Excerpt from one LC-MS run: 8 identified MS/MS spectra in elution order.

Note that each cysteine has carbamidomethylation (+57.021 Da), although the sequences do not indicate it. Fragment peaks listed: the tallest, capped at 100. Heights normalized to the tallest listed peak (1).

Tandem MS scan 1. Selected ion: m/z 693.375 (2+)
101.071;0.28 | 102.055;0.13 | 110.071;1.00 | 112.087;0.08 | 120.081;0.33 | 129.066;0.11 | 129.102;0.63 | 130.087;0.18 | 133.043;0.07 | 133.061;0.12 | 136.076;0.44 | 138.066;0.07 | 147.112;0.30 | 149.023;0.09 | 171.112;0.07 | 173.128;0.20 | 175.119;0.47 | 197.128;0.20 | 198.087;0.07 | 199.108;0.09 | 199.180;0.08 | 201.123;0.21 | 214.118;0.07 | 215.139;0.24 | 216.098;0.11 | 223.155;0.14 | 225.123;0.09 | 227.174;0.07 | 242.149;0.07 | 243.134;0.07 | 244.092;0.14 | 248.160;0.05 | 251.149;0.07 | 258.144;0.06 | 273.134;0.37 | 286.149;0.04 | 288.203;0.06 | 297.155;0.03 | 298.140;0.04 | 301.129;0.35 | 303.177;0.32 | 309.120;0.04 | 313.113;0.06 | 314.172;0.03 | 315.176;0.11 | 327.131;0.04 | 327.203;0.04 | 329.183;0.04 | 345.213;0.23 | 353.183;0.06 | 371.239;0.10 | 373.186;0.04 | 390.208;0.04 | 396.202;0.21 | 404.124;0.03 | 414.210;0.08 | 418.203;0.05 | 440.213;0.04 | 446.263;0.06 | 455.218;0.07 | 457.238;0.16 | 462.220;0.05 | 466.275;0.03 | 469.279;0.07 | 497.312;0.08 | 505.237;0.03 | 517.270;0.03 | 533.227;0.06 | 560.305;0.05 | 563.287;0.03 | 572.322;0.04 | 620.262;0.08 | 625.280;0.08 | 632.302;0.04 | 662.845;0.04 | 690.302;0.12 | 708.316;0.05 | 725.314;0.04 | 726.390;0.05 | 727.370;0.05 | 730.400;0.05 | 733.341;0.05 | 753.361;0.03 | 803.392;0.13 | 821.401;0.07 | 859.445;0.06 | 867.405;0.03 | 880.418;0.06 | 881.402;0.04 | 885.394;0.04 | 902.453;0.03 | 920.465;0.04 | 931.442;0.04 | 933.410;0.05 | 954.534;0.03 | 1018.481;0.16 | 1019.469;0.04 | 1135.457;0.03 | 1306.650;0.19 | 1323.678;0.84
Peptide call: HYLIEAVNTPTK
ID confidence: 99%
Monoisotopic mass: 1384.7351 Da
Intensity explained: 36%
Peaks accounted for: 110.07 -> immonium H | 129.10 -> y1-H2O | 136.08 -> immonium Y | 273.13 -> a2 | 301.13 -> b2 | 147.11 -> y1 | 345.21 -> y3 | 396.20 -> b3-H2O | 130.09 -> y1-NH3 | 102.06 -> immonium E | 414.21 -> b3 | 859.45 -> y8 | 446.26 -> y4 | 560.31 -> y5 | 248.16 -> y2 | 730.40 -> y7 | 727.37 -> b6 | 327.20 -> y3-H2O | 314.17 -> IEA internal | 954.53 -> y9-H2O

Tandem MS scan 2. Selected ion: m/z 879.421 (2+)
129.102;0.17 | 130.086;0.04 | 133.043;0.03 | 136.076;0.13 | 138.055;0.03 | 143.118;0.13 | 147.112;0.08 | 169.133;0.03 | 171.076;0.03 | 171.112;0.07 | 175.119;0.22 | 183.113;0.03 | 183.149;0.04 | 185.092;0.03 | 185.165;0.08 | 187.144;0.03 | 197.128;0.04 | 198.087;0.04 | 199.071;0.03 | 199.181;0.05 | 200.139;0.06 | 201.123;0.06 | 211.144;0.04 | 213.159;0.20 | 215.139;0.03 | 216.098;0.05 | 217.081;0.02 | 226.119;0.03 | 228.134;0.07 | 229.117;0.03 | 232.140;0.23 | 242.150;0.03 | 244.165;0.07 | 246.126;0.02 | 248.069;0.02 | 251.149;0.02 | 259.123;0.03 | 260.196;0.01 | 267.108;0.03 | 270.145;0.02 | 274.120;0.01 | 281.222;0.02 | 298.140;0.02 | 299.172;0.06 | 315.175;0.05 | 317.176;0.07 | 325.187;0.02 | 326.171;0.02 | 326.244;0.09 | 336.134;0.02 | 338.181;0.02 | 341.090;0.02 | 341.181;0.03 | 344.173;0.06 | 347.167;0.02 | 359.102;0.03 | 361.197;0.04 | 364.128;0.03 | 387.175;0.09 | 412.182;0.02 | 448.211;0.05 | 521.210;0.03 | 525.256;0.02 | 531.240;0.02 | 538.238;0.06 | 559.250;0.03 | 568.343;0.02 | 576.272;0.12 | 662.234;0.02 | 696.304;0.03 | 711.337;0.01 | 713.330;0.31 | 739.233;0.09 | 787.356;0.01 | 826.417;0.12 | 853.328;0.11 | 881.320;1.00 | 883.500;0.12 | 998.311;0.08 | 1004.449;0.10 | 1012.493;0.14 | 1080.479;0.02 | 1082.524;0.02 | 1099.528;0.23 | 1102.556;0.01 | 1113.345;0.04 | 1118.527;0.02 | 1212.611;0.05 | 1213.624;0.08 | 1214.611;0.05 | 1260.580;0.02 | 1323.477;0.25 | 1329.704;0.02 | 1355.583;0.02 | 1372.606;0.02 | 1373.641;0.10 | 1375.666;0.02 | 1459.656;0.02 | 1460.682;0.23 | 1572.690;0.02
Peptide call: GIQSCLSWIHQTDGR
ID confidence: 99%
Monoisotopic mass: 1756.8315 Da
Intensity explained: 27%
Peaks accounted for: 713.33 -> y6 | 1099.53 -> y9 | 232.14 -> y2 | 175.12 -> y1 | 1012.49 -> y8 | 143.12 -> a2 | 576.27 -> y5 | 826.42 -> y7 | 171.11 -> b2 | 299.17 -> b3 | 448.21 -> y4 | 1212.61 -> y10 | 696.30 -> y6-NH3 | 133.04 -> immonium C(cam) | 559.25 -> y5-NH3 | 347.17 -> y3

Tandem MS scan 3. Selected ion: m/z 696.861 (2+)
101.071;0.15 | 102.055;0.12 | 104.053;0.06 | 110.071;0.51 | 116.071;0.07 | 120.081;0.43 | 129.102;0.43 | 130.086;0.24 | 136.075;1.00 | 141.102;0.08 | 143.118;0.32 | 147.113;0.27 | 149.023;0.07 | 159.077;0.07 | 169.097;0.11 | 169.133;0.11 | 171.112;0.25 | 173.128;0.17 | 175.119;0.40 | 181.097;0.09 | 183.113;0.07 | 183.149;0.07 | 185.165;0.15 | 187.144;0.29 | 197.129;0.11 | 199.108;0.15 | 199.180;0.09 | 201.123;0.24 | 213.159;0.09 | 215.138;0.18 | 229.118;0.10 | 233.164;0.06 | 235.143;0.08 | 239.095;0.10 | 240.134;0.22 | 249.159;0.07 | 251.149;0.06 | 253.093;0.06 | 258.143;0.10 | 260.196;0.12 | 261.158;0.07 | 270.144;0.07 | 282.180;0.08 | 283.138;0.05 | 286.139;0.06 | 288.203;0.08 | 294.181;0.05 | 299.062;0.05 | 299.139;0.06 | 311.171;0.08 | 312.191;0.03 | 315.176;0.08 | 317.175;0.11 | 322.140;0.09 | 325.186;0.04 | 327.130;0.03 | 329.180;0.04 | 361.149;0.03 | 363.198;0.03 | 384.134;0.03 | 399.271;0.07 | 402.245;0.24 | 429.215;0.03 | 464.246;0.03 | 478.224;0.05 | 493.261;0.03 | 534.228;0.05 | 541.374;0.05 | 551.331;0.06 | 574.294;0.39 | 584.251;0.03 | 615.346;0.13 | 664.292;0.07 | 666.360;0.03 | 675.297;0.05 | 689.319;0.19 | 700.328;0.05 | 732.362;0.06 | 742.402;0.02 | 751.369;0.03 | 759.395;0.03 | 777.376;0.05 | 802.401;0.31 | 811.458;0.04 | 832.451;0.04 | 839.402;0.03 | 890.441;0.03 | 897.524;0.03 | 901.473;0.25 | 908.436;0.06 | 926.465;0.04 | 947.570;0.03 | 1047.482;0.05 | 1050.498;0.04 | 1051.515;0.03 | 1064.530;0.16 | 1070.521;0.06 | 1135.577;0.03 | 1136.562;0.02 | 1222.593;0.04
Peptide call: GISAYVLDGDNIR
ID confidence: 99%
Monoisotopic mass: 1391.7045 Da
Intensity explained: 37%
Peaks accounted for: 136.08 -> immonium Y | 175.12 -> y1 | 574.29 -> y5 | 143.12 -> a2 | 802.40 -> y7 | 171.11 -> b2 | 901.47 -> y8 | 402.25 -> y3 | 240.13 -> b3-H2O | 689.32 -> y6 | 1064.53 -> y9 | 258.14 -> b3 | 322.14 -> SAY internal | 311.17 -> b4-H2O | 288.20 -> y2 | 286.14 -> LDG internal | 329.18 -> b4 | 1222.59 -> y11 | 1135.58 -> y10

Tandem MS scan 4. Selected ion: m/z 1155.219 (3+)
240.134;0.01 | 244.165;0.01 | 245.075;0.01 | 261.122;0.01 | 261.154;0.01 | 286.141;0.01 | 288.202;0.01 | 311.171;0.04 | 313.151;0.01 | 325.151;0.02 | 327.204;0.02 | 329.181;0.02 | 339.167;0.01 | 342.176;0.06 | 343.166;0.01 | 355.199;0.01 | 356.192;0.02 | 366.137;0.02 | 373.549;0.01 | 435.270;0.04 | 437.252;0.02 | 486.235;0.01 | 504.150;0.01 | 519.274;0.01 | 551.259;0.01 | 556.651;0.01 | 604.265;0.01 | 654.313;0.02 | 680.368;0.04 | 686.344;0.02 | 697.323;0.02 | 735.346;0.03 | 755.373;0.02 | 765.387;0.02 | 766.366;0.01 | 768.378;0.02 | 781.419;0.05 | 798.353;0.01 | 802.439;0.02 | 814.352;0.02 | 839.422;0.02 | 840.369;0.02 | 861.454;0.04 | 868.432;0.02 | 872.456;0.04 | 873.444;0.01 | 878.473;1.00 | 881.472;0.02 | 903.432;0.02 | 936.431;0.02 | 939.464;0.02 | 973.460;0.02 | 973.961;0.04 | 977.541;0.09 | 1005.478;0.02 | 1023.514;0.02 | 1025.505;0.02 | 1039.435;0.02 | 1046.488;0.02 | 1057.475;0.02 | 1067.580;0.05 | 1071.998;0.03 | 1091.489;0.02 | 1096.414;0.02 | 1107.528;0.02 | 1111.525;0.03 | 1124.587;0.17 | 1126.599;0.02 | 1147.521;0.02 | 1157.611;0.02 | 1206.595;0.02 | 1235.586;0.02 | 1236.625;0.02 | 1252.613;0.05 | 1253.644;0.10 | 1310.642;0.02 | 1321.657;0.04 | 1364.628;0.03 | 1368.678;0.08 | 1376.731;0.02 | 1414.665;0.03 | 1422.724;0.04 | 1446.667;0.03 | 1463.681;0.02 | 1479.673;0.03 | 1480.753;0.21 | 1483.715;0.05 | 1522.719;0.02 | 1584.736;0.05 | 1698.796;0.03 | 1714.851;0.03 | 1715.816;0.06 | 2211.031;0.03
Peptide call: VQNLTGSVSHTQPTNSNNTDDEFVPTGSVYVR
ID confidence: 90%
Monoisotopic mass: 3462.6288 Da
Intensity explained: 56%
Peaks accounted for: 878.47 -> y8 | 1124.59 -> b11 | 1253.64 -> y11 | 977.54 -> y9 | 1368.68 -> y12 | 342.18 -> b3 | 781.42 -> y7 | 1252.61 -> b12 | 1584.74 -> y14 | 1483.72 -> y13 | 680.37 -> y6 | 311.17 -> NLT-H2O internal | 861.45 -> y8-NH3 | 2211.03 -> b21 | 1698.80 -> y15 | 1236.63 -> y11-NH3 | 1235.59 -> b12-NH3 | 1107.53 -> b11-NH3 | 1023.51 -> b10 | 437.25 -> y3 | 356.19 -> QNL internal | 325.15 -> b3-NH3 | 329.18 -> NLT internal | 313.15 -> PTN internal | 245.08 -> DE internal | 355.20 -> VPTG internal

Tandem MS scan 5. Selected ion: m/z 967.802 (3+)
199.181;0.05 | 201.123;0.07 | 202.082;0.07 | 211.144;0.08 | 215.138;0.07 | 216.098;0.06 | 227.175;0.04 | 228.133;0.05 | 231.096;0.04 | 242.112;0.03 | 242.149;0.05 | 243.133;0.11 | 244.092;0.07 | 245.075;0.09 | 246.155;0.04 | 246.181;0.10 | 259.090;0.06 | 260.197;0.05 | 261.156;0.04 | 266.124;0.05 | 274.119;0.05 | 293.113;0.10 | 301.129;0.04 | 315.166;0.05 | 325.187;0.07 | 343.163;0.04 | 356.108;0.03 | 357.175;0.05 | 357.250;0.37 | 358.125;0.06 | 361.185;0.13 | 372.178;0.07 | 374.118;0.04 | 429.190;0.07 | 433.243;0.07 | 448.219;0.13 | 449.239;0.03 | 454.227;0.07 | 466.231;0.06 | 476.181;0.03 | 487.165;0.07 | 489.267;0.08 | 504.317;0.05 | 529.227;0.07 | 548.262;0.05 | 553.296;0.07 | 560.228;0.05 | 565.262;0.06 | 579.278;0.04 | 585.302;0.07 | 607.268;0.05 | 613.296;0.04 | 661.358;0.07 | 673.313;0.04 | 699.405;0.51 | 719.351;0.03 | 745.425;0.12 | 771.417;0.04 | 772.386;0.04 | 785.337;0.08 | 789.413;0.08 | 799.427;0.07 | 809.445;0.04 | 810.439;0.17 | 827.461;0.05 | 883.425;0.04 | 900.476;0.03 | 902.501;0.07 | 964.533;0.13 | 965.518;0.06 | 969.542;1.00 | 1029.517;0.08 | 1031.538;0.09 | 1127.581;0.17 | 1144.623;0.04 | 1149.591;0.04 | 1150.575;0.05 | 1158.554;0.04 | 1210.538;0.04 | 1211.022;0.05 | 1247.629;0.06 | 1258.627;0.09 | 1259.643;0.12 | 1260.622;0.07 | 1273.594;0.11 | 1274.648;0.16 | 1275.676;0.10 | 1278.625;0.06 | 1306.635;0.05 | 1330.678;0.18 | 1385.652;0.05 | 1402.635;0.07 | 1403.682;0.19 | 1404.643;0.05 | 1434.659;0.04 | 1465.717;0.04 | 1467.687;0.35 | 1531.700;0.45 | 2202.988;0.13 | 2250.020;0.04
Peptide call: KLLEEWTEEDEQLMYHQPINEVK
ID confidence: 99%
Monoisotopic mass: 2900.3902 Da
Intensity explained: 27%
Peaks accounted for: 699.41 -> y6 | 810.44 -> y7-NH3 | 1127.58 -> y9 | 2202.99 -> b17 | 964.53 -> y8 | 1273.59 -> b10 | 246.18 -> y2 | 1258.63 -> y10 | 489.27 -> y4 | 1029.52 -> b8 | 799.43 -> b6 | 454.23 -> PINE internal | 1402.64 -> b11 | 372.18 -> LEE internal | 325.19 -> PIN internal | 429.19 -> YHQ internal | 553.30 -> PINEV internal | 560.23 -> MYHQ internal | 827.46 -> y7 | 357.18 -> INE internal | 1158.55 -> b9 | 374.12 -> EED internal | 809.45 -> y7-H2O | 343.16 -> NEV internal | 356.11 -> EED-H2O internal | 900.48 -> b7

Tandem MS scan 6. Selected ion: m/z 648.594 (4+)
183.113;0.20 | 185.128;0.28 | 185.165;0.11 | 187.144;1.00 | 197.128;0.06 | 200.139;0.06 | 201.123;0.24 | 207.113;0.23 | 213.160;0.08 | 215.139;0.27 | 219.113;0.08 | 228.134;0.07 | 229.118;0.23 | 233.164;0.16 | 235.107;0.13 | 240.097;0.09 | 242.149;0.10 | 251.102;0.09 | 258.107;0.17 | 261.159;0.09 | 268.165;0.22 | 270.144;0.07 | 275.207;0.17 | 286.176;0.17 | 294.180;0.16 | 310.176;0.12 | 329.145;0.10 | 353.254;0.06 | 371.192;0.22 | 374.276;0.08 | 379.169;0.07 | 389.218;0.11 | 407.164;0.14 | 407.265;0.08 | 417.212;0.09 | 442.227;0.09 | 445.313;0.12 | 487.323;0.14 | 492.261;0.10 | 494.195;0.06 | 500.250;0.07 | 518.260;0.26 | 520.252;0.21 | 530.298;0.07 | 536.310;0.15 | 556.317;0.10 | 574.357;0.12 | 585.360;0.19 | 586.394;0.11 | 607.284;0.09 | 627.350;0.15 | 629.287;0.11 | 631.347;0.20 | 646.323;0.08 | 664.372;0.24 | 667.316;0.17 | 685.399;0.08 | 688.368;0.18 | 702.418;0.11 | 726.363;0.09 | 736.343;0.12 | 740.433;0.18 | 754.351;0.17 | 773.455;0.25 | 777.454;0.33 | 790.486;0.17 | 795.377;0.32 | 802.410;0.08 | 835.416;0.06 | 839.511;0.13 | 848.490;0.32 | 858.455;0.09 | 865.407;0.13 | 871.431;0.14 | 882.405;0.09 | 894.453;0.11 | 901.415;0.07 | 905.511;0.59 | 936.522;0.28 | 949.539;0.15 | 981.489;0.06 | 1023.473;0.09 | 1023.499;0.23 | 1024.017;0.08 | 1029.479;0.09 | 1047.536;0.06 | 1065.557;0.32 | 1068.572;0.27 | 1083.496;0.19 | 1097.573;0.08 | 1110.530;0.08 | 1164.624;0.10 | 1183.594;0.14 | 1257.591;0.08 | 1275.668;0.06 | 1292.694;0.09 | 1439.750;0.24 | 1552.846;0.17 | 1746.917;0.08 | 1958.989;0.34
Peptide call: AITIFSPDGHLFQVEYAQEAVKK
ID confidence: 99%
Monoisotopic mass: 2590.3431 Da
Intensity explained: 26%
Peaks accounted for: 1958.99 -> y17 | 1065.56 -> y9 | 936.52 -> y8 | 185.13 -> b2 | 773.46 -> y7 | 1439.75 -> y12 | 268.17 -> b3-H2O | 520.25 -> PDGHL internal | 275.21 -> y2 | 667.32 -> PDGHLF internal | 1552.85 -> y13 | 286.18 -> b3 | 407.16 -> PDGH internal | 574.36 -> y5 | 445.31 -> y4 | 389.22 -> LFQ internal | 702.42 -> y6 | 329.15 -> AQE internal | 1164.62 -> y10 | 1292.69 -> y11 | 374.28 -> y3 | 685.40 -> y6-NH3 | 1746.92 -> y15 | 1047.54 -> y9-H2O | 1275.67 -> y11-NH3

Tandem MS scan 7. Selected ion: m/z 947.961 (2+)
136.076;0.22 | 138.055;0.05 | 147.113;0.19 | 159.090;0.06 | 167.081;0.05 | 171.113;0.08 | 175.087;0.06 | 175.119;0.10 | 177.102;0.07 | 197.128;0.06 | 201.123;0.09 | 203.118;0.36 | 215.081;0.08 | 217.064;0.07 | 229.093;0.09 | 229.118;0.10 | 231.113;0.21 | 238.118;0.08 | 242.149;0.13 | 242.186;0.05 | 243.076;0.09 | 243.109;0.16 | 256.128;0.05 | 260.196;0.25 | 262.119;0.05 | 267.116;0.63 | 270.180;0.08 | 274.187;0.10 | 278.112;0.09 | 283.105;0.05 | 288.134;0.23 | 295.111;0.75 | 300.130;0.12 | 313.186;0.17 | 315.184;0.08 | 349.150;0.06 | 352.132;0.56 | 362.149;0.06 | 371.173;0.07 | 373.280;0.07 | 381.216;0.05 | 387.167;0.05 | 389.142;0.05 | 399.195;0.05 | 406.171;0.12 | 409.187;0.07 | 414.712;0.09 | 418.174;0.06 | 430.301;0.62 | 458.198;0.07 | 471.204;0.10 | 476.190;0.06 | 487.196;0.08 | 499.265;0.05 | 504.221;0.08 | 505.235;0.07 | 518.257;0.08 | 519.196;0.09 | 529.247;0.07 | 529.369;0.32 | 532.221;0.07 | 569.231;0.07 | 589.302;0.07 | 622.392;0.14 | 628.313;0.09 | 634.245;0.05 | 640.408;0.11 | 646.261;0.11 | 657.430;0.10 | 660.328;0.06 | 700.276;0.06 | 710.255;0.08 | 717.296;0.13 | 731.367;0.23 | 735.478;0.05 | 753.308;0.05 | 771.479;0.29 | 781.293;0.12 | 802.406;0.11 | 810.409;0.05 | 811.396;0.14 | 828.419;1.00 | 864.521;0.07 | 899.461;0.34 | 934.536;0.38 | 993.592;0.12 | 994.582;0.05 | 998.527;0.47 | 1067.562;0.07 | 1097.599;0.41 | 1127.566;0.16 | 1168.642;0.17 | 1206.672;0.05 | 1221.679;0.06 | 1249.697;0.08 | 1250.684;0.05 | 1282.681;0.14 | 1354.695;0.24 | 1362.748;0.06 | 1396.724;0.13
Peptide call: M(+15.99)FGFNNAYYNQVGLLK
ID confidence: 99%
Monoisotopic mass: 1893.9084 Da
Intensity explained: 45%
Peaks accounted for: 295.11 -> b2 | 267.12 -> a2 | 430.30 -> y4 | 352.13 -> b3 | 1097.60 -> y9 | 934.54 -> y8 | 529.37 -> y5 | 771.48 -> y7 | 260.20 -> y2 | 288.13 -> b3-CH4SO | 136.08 -> immonium Y | 231.11 -> b2-CH4SO | 147.11 -> y1 | 1168.64 -> y10 | 1282.68 -> y11 | 1396.72 -> y12 | 406.17 -> YNQ internal | 300.13 -> NNA internal | 781.29 -> b7-NH3 | 640.41 -> y6-NH3 | 657.43 -> y6 | 270.18 -> VGL internal | 710.26 -> b6-NH3 | 373.28 -> y3 | 569.23 -> YYNQ internal | 349.15 -> NAY internal | 242.19 -> y2-H2O

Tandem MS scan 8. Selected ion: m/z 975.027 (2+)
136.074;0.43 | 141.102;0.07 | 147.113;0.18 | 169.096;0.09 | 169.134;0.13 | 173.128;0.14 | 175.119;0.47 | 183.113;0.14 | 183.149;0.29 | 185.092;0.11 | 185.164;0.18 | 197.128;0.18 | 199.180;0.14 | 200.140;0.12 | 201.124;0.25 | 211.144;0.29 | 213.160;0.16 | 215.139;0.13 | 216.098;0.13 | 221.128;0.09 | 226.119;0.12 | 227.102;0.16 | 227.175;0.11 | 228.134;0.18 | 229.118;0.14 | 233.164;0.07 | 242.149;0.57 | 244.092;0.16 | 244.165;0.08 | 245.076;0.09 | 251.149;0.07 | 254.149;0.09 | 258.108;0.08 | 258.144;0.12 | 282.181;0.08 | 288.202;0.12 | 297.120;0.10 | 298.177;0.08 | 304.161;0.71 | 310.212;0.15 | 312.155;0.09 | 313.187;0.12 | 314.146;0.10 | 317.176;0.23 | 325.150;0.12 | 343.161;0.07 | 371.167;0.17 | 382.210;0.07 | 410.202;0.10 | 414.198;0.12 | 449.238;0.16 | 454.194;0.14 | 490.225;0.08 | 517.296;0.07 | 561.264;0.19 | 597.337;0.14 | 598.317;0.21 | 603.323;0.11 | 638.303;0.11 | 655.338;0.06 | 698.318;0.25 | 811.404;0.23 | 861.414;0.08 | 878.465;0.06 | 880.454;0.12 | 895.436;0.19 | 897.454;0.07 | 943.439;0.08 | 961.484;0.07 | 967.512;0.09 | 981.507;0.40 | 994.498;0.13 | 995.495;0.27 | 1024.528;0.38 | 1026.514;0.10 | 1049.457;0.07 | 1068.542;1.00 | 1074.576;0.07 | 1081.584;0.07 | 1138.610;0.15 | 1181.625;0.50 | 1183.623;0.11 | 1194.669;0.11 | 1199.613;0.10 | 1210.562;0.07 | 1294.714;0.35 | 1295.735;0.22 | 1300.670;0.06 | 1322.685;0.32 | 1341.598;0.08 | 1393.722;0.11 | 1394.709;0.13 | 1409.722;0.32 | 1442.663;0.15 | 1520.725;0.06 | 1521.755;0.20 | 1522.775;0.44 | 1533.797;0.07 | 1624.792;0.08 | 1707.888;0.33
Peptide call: LQANLDLLSGILHAADER
ID confidence: 99%
Monoisotopic mass: 1948.0378 Da
Intensity explained: 37%
Peaks accounted for: 1068.54 -> y10 | 304.16 -> y2 | 242.15 -> b2 | 1181.63 -> y11 | 175.12 -> y1 | 981.51 -> y9 | 1294.71 -> y12 | 1707.89 -> y16 | 1409.72 -> y13 | 698.32 -> y6 | 811.40 -> y7 | 561.26 -> y5 | 258.14 -> LSG internal | 313.19 -> b3 | 414.20 -> ANLD internal | 638.30 -> b6-NH3 | 314.15 -> QAN internal | 410.20 -> b4-NH3 | 490.23 -> y4 | 258.11 -> AAD internal | 343.16 -> NLD internal | 655.34 -> b6

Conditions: The sample was obtained from Schistosoma mansoni. The sample: material: male head; time: adult, 45 days after mouse infection; sex: male. Peptides were generated by digestion with trypsin.